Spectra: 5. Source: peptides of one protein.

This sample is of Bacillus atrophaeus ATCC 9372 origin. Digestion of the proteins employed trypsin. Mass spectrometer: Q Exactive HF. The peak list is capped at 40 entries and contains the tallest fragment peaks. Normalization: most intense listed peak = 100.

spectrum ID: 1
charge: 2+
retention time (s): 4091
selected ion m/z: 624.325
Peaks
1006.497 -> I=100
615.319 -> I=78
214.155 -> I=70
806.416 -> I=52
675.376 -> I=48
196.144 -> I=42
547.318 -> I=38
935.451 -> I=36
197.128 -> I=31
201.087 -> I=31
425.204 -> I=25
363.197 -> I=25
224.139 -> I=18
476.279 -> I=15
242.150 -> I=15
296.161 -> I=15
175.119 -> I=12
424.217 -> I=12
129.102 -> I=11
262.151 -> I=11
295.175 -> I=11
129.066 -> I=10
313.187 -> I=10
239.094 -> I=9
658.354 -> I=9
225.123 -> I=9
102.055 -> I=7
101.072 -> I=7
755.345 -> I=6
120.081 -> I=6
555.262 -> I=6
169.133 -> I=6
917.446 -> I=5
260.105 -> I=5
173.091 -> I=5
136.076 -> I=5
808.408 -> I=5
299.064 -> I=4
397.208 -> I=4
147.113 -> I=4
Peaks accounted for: a(1) = 101.072; Imm-E = 102.055; int(AE-CO) = 173.091; y(1) = 175.119; int(AE) = 201.087; a(2) = 214.155; b(2)-H2O = 224.139; b(2)-NH3 = 225.123; b(2) = 242.150; int(MQ) = 260.105; y(2) = 262.151; b(3)-H2O = 295.175; b(3)-NH3 = 296.161; b(3) = 313.187; y(3) = 363.197; b(4)-H2O = 424.217; b(4)-NH3 = 425.204; y(4) = 476.279; y(5) = 547.318; b(5)-H2O = 555.262; parent-H2O^2 = 615.319; y(6)-NH3 = 658.354; y(6) = 675.376; b(7)-NH3 = 755.345; y(7) = 806.416; y(8)-H2O = 917.446; y(8) = 935.451; y(9) = 1006.497
Candidate sequences:
* QIAEMQALTSR: 99%

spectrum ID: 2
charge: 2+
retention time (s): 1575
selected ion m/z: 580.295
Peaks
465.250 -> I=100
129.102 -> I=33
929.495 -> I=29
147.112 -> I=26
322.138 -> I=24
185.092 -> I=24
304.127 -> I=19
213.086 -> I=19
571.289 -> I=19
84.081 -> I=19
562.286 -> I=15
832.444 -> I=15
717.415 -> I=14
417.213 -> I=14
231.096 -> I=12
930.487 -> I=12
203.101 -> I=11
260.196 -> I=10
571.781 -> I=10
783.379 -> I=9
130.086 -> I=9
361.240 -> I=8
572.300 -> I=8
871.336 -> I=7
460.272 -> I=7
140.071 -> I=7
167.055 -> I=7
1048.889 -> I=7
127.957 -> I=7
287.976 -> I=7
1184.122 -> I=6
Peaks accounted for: Imm-K-NH3 = 84.081; y(1)-H2O = 129.102; y(1)-NH3 = 130.086; y(1) = 147.112; a(2) = 203.101; b(2)-H2O = 213.086; b(2) = 231.096; y(4) = 460.272; y(8)^2 = 465.250; parent-H2O^2 = 571.289; parent-NH3^2 = 571.781; y(6) = 717.415; y(7) = 832.444; y(8) = 929.495
Candidate sequences:
* ETPDEKALEK: 98%

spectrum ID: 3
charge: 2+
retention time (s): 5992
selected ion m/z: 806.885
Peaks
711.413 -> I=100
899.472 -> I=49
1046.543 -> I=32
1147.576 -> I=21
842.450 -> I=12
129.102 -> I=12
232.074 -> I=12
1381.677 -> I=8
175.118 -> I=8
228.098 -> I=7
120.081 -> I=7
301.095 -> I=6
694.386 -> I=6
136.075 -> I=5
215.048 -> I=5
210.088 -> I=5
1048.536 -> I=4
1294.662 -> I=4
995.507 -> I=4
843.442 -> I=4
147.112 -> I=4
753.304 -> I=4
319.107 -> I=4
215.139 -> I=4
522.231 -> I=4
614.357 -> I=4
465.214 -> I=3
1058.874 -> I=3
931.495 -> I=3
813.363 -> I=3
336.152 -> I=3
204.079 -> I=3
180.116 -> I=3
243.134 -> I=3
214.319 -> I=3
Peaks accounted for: Imm-F = 120.081; y(1) = 175.118; a(2) = 204.079; b(2) = 232.074; b(3)-H2O = 301.095; b(3) = 319.107; int(SFT) = 336.152; y(6) = 614.357; y(7)-NH3 = 694.386; y(7) = 711.413; b(7)-H2O = 753.304; y(8) = 842.450; y(9) = 899.472; y(10) = 1046.543; y(11) = 1147.576; y(12) = 1294.662; y(13) = 1381.677
Candidate sequences:
* AC[+57.0215]SFTFGMPPAATVR: 99%

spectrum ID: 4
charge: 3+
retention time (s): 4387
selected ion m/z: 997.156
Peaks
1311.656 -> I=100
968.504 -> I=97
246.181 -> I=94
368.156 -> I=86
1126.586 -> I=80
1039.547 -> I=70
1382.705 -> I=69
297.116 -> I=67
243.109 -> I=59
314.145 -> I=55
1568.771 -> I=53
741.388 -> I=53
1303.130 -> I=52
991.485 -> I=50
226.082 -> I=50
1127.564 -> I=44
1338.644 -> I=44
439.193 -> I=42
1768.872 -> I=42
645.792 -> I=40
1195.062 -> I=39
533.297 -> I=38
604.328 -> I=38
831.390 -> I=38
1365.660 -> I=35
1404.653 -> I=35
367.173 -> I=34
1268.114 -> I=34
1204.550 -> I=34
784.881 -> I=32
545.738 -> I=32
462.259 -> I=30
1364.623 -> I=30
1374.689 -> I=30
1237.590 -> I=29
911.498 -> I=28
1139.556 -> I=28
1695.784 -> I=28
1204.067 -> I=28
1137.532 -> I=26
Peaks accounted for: b(2)-NH3 = 226.082; b(2) = 243.109; y(2) = 246.181; b(3)-NH3 = 297.116; b(3) = 314.145; b(4)-H2O = 367.173; b(4)-NH3 = 368.156; b(5)-NH3 = 439.193; y(4) = 462.259; y(5) = 533.297; b(11)-H2O^2 = 545.738; y(6) = 604.328; b(13)-H2O^2 = 645.792; y(7) = 741.388; y(16)^2 = 784.881; b(16)-NH3^2 = 831.390; y(9) = 911.498; y(10) = 968.504; parent-NH3^3 = 991.485; y(11) = 1039.547; y(12) = 1126.586; y(23)^2 = 1139.556; y(24)-NH3^2 = 1195.062; b(12)-NH3 = 1204.550; y(26)^2 = 1303.130; y(14) = 1311.656; y(27)^2 = 1338.644; y(15)-NH3 = 1365.660; y(15) = 1382.705; b(14)-NH3 = 1404.653; y(16) = 1568.771; y(18) = 1768.872
Candidate sequences:
* QNAAAQQDSGHISLWAGQSAGGLHAATDVK: 99%

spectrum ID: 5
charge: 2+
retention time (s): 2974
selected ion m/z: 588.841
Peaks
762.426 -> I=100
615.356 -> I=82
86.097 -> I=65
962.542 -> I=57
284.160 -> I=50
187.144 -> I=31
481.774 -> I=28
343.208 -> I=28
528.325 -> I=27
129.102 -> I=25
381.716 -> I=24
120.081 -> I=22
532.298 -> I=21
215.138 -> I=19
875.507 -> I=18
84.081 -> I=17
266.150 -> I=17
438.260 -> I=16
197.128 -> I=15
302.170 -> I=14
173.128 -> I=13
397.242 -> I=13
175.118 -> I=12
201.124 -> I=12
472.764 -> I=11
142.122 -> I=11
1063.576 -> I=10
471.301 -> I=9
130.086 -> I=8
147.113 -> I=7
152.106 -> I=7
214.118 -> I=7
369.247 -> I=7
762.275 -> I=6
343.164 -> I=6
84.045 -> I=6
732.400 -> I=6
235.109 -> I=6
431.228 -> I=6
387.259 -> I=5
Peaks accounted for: Imm-K-NH3 = 84.081; Imm-L/I = 86.097; Imm-F = 120.081; int(SL-CO) = 173.128; y(1) = 175.118; a(2) = 187.144; b(2)-H2O = 197.128; int(SL) = 201.124; b(2) = 215.138; int(FS) = 235.109; b(3)-H2O = 284.160; b(3) = 302.170; y(3) = 343.208; y(7)^2 = 381.716; b(4)-H2O = 397.242; y(8)^2 = 438.260; y(4) = 471.301; y(9)-H2O^2 = 472.764; y(9)^2 = 481.774; y(5) = 528.325; y(10)^2 = 532.298; y(6) = 615.356; y(7) = 762.426; y(8) = 875.507; y(9) = 962.542
Candidate sequences:
* LTSLFSGKPAR: 99%

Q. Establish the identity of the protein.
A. Probable nitronate monooxygenase (BATR1942_13470, A0ABN3ZDC5).

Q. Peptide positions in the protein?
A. QIAEMQALTSR (54-64), ETPDEKALEK (77-86), ACSFTFGMPPAATVR (124-138), LTSLFSGKPAR (263-273), QNAAAQQDSGHISLWAGQSAGGLHAATDVK (305-334).

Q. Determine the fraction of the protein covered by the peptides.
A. Sequence coverage is 23% (77 of 341 residues).